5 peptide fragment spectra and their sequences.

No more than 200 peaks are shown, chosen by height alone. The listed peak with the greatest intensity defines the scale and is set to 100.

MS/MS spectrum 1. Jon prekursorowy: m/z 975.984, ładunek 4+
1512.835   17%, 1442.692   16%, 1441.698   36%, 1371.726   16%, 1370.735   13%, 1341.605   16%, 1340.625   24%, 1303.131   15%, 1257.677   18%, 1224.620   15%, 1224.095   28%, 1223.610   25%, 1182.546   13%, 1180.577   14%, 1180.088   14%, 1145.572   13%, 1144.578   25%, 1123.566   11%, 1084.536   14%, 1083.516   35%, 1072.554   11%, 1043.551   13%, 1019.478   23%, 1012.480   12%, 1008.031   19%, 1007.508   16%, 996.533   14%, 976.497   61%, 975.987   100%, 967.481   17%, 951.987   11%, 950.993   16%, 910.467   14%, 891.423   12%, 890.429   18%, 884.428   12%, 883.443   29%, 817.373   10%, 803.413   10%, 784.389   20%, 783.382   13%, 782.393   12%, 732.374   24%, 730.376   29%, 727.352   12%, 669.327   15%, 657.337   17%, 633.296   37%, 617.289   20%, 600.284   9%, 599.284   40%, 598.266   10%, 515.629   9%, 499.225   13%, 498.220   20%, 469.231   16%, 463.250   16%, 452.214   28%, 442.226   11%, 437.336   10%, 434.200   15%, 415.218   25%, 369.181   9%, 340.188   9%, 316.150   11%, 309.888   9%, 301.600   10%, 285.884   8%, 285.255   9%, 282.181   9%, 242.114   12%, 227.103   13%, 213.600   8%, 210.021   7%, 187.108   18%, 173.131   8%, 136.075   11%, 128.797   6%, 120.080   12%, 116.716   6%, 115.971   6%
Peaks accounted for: prec++++ 975.987; b10 1083.516; b8 883.443; y22++ 1223.610; b4 415.218; y10 1144.578; y11 1257.677; b2 187.108; y14 1512.835; y17++ 950.993; y18++ 1007.508; internal PELE 469.231; y4 463.250; y21++ 1180.088; y12 1370.735; y10 M+1 1145.572; b9 1012.480; internal SLD 316.150; b3-H2O 282.181; internal PEL 340.188
Leading candidate: VSLDPELEEALTSASDTELC(cam)DLAAILGM(ox)HNLITNTK
ID confidence: 0.90
Competing matches: none
Intensity explained: 31%; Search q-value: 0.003; Stretches of unproven order: V1-S2, L3-D4, P5-E8, L11-A14, D16-E18, C20-L22, G27-I32, T33-K36

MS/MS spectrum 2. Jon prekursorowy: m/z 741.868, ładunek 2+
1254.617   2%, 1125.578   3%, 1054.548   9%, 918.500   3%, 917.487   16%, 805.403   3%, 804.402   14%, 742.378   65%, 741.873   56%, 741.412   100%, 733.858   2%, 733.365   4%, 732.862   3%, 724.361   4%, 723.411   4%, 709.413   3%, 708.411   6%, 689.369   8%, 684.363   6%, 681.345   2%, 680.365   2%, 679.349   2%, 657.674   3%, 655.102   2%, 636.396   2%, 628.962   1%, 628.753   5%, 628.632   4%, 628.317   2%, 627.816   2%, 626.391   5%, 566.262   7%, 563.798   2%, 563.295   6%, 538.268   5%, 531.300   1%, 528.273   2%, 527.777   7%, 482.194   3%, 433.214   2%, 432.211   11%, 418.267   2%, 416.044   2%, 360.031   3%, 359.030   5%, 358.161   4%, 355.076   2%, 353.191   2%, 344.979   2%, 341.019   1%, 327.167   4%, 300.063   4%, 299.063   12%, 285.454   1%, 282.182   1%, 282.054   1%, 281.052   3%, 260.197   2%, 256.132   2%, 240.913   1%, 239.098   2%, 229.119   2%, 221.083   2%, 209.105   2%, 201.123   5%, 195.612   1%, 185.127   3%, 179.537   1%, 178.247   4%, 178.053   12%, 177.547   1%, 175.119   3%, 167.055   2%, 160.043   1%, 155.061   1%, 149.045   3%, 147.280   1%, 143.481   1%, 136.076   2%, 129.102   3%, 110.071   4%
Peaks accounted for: prec++ M+1 742.378; prec++ 741.873; y8 917.487; y7 804.402; y9 1054.548; y6 689.369; y9++ 527.777; b5 566.262; y10++ 563.295; y12++ 684.363; a2 201.123; a5 538.268; prec-NH3++ 733.365; immonium H 110.071; b3 358.161; prec-H2O++ 732.862; y10 1125.578; y1 175.119; y7 M+1 805.403; b2 229.119; b6 679.349; y11++ 627.816; y11 1254.617; internal AH 209.105; y11++ M+1 628.317; y10++ M+1 563.798; y4 531.300
Leading candidate: DLEAHIDSANKNR
ID confidence: 0.99
Competing matches: none
Intensity explained: 49%; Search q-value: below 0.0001; Stretches of unproven order: S8-A9, N10-N12

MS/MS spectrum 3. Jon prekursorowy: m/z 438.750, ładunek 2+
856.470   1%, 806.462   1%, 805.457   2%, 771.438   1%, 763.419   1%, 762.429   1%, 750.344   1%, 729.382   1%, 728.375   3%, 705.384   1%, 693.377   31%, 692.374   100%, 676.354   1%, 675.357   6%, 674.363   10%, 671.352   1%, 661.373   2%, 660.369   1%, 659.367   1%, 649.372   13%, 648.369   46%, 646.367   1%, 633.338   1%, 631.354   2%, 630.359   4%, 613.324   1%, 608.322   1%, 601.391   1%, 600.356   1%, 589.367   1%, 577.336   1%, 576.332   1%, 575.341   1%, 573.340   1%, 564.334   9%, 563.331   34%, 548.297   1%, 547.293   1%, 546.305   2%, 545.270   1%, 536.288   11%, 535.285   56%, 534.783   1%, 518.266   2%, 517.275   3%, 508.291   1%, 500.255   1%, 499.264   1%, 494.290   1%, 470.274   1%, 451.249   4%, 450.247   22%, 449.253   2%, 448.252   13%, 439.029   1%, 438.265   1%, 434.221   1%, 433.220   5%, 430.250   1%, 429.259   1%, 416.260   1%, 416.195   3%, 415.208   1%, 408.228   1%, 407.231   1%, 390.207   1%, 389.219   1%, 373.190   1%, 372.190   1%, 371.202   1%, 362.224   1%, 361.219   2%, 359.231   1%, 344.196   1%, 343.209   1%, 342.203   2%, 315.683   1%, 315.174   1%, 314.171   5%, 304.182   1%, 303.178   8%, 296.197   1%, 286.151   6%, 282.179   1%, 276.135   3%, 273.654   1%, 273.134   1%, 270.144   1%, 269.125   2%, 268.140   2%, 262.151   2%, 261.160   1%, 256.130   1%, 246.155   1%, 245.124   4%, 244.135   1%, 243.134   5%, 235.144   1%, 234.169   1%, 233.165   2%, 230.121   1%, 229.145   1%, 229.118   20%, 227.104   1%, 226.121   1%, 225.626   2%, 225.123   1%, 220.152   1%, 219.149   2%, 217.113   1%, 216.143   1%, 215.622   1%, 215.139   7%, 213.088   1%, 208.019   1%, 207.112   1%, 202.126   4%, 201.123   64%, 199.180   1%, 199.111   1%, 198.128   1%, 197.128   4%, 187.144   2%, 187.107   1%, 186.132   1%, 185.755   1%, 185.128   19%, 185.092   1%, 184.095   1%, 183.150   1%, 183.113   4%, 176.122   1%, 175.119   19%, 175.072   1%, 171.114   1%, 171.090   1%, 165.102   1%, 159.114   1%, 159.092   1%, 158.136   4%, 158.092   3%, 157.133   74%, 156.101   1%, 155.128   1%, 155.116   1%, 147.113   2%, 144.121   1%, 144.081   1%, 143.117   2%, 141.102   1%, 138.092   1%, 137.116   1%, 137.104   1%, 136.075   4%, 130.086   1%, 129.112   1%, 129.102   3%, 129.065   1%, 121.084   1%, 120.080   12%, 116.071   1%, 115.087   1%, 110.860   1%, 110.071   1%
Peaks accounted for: y5 692.374; a2 157.133; y4 563.331; y5 M+1 693.377; y3 450.247; y1 175.119; b2 185.128; immonium F 120.080; y5-H2O 674.363; y4 M+1 564.334; y2 303.178; internal IE-CO 215.139; y2-NH3 286.151; y3-NH3 433.220; internal IE 243.134; b3 314.171; y3 M+1 451.249; a2 M+1 158.136; internal FQ 276.135; y1-NH3 158.092; y4-NH3 546.305; y6 805.457; internal LF-CO 233.165; b2 M+1 186.132; y3-NH3 M+1 434.221; immonium F M+1 121.084; y6 M+1 806.462; internal IE-H2O 225.123; b3 M+1 315.174; internal LF 261.160; internal IE-CO M+1 216.143; y1 M+1 176.122; internal LFQ 389.219; internal IE M+1 244.135; immonium R 129.112; y2 M+1 304.182; internal LF-CO M+1 234.169; y4-NH3++ 273.654
Leading candidate: AIELFQR
ID confidence: 0.99
Competing matches: none
Intensity explained: 52%; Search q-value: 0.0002; Stretches of unproven order: none

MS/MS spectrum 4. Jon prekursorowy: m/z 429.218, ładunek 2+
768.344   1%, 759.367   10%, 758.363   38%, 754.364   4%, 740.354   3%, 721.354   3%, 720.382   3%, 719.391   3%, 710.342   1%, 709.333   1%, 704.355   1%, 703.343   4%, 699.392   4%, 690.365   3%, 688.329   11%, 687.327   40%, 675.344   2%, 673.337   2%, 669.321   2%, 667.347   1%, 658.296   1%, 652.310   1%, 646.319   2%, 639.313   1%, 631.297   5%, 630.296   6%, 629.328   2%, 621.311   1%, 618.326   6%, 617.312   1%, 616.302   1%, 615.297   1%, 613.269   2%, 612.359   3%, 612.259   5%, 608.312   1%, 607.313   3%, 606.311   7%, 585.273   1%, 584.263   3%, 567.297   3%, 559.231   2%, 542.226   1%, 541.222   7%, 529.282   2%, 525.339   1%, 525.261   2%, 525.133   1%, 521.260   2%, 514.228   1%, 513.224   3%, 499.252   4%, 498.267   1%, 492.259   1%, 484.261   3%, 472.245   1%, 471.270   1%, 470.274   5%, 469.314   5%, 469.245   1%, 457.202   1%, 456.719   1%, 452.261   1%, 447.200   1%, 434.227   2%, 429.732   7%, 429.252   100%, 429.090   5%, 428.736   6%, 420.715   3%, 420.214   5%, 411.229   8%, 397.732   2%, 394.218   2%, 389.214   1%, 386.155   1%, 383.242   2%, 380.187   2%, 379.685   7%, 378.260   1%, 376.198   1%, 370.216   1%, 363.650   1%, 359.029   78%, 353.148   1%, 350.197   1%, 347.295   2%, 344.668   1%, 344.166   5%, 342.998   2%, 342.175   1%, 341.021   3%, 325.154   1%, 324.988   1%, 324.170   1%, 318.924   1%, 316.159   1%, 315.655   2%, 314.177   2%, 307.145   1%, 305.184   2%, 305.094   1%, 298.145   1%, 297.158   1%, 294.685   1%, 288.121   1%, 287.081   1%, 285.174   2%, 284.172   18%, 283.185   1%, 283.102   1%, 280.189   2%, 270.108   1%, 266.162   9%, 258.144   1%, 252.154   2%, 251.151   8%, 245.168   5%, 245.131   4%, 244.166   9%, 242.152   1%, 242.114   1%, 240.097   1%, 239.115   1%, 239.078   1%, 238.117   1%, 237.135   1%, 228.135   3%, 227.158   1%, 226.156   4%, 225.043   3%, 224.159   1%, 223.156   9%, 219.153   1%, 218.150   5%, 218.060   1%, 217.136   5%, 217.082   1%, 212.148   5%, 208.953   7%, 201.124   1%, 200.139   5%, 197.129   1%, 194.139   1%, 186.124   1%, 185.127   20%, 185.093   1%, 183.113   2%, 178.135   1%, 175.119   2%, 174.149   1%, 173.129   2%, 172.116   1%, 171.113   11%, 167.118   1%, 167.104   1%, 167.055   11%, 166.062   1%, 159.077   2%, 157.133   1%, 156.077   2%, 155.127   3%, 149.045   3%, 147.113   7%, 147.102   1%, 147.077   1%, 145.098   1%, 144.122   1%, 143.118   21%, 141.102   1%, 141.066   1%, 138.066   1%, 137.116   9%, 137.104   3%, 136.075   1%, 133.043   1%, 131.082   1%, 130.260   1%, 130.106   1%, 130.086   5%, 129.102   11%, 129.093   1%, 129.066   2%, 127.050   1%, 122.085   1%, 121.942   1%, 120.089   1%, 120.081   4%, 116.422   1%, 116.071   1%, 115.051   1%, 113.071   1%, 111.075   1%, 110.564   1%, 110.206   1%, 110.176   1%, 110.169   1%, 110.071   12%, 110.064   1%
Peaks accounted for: y6 687.327; y7 758.363; a2 143.118; y2 284.172; immonium H 110.071; y6 M+1 688.329; y1-H2O 129.102; b2 171.113; y7 M+1 759.367; y2-H2O 266.162; y1 147.113; y7++ 379.685; a3 200.139; y1-NH3 130.086; prec-H2O++ 420.214; y6++ 344.166; y4 470.274; prec-H2O++ M+1 420.715; y7-H2O 740.354; b3 228.135; y5++ 315.655; y6-H2O 669.321; y7++ M+1 380.187; y2 M+1 285.174; y3 383.242; y6++ M+1 344.668; internal GC(cam)S-H2O 287.081; a2 M+1 144.122; internal SVH 324.170; internal GC(cam)S 305.094; y5++ M+1 316.159; y5-NH3++ 307.145; b2 M+1 172.116; immonium C(cam) 133.043; y1-H2O M+1 130.106; y4-H2O 452.261
Leading candidate: VAGC(cam)SVHK
ID confidence: 0.99
Competing matches: none
Intensity explained: 31%; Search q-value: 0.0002; Stretches of unproven order: none

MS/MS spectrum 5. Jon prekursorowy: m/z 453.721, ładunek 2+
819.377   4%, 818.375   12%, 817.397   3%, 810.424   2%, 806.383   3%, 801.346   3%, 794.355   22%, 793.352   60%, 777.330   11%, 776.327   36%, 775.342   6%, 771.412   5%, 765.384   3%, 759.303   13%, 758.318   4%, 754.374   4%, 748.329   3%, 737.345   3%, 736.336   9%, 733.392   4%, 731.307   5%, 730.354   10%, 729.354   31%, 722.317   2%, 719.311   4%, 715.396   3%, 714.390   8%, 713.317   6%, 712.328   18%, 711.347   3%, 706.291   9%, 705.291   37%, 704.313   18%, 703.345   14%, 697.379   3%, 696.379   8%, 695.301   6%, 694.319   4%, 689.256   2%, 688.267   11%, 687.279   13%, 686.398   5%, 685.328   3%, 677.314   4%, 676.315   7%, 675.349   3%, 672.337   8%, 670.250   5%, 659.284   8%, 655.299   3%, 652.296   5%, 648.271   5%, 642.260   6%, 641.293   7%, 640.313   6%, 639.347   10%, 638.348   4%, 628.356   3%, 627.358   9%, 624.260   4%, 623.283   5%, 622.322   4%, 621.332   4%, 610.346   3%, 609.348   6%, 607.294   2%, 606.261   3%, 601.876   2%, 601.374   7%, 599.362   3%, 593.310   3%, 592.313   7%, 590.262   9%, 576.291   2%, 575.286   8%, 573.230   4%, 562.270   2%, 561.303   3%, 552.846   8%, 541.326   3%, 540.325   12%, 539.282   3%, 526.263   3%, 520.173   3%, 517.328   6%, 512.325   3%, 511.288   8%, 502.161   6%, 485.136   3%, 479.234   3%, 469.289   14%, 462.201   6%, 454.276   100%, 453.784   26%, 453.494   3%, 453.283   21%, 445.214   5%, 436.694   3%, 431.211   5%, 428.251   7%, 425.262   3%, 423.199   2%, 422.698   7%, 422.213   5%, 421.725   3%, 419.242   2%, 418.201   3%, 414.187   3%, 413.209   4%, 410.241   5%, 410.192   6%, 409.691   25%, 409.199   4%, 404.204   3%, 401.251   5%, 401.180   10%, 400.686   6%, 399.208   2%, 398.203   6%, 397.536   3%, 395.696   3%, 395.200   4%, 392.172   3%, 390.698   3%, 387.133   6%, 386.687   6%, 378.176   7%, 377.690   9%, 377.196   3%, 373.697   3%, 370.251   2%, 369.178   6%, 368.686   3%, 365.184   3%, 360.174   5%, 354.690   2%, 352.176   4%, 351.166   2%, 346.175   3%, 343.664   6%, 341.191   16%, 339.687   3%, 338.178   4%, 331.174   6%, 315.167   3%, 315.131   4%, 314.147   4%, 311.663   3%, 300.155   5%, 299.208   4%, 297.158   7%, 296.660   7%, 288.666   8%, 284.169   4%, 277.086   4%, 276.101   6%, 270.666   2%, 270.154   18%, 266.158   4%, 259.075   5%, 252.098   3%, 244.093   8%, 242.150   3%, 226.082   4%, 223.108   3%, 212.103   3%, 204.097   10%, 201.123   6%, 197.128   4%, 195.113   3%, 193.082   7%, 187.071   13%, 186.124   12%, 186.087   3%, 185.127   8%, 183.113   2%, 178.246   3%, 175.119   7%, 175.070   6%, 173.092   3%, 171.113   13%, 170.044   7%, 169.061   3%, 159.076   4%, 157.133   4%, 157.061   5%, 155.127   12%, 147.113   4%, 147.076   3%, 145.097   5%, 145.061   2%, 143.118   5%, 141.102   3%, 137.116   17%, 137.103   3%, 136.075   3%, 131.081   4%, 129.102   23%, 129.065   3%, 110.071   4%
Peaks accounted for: y7 793.352; y7-NH3 776.327; y7-CH4SO 729.354; y7 M+1 794.355; b6 703.345; y2-NH3 187.071; b2 171.113; y7-NH3 M+1 777.330; y7-CH4SO M+1 730.354; y2 204.097; b6-CH4SO 639.347; y6 736.336; b5 575.286; b5-CH4SO 511.288; b4 428.251; internal GKE-H2O 297.158; b6-NH3++ 343.664; b7-NH3++ 400.686; internal GKEM(ox) 462.201; y7-H2O 775.342; b4-H2O 410.241; a2 143.118; y3-NH3 315.131; b6++ 352.176; b7++ 409.199; y3-H2O 314.147; b3 299.208; b6-H2O 685.328; a6 675.349; internal GKE 315.167; y6 M+1 737.345; y2-H2O 186.087; prec-CH4SO++ 421.725; b5 M+1 576.291
Leading candidate: IGKEM(ox)QNA
ID confidence: 0.99
Competing matches: none
Intensity explained: 24%; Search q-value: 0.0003; Stretches of unproven order: none

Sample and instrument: The sample was prepared from Homo sapiens. The study asks how the stress granule nucleator G3BP1 partitions mRNAs and proteins under arsenite-induced oxidative stress in prostate cancer PC-3 cells. For proteomics, APEX proximity labelling compared heavy SILAC cells expressing APEX-G3BP1 with light SILAC cells expressing empty APEX vector, with or without arsenite. Biotinylated proteins were pulled down with streptavidin and the light and heavy samples were mixed per run. Conditions of this sample: strain: PC-3; material: cells; extract: streptavidin pull-down of APEX-biotinylated proteins; silac mix: light empty-vector APEX control and heavy APEX-G3BP1. Enzyme used for proteolysis: trypsin. Data were collected with HCD fragmentation on Orbitrap Fusion Lumos.